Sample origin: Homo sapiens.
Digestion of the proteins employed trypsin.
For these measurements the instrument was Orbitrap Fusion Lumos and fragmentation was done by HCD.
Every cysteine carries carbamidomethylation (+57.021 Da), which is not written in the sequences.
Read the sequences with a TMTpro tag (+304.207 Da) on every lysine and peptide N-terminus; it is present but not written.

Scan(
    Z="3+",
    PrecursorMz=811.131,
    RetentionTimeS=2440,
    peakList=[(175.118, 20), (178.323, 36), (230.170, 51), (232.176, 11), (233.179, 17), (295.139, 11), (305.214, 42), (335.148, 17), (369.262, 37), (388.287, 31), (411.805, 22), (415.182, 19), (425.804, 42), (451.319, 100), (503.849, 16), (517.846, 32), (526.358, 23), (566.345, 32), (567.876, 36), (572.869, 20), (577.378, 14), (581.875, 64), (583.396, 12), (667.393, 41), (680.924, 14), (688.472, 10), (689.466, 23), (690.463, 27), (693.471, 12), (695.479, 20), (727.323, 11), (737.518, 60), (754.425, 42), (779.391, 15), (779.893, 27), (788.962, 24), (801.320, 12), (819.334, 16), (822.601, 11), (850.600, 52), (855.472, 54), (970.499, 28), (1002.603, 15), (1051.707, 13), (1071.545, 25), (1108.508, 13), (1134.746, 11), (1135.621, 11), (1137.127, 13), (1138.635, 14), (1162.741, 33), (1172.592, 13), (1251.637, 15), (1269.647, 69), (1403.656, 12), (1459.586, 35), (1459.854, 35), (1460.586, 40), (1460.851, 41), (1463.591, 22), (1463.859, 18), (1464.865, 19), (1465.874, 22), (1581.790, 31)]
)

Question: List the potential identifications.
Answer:
* KLPSQPTTDTSTDK	0.99

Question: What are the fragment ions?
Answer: 305.214 [whole tag], 369.262 [b1(2+)], 415.182 [int PTTD], 425.804 [b2(2+)], 451.319 [y1], 517.846 [b4(2+)], 566.345 [y2], 572.869 [b5-H2O(2+)], 581.875 [b5(2+)], 667.393 [y3], 680.924 [b7(2+)], 737.518 [b1], 754.425 [y4], 788.962 [b9(2+)], 822.601 [a2], 850.600 [b2], 855.472 [y5], 970.499 [y6], 1071.545 [y7], 1134.746 [a5], 1162.741 [b5], 1172.592 [y8], 1251.637 [y9-H2O], 1269.647 [y9], 1581.790 [y12]